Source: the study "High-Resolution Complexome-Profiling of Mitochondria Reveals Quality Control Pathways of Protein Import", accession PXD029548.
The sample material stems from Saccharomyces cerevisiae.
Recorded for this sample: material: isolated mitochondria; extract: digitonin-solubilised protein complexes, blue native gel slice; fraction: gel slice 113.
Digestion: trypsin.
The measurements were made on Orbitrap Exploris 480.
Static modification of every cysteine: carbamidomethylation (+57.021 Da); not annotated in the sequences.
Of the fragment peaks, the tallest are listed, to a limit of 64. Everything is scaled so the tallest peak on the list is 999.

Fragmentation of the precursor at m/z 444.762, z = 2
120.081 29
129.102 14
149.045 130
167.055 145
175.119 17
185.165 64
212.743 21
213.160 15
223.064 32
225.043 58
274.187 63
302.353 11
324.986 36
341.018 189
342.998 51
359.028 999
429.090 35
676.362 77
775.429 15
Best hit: IVSTVDVR
P(correct): 90%
Modified residues: none; Intensity explained: 13%; Bonds covered: 4 of 7; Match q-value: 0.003; Species: Saccharomyces cerevisiae; Stretches of unproven order: S3-D6
Fragment assignments: 175.119 = y1 | 185.165 = a2 | 213.160 = b2 | 274.187 = y2 | 676.362 = y6 | 775.429 = y7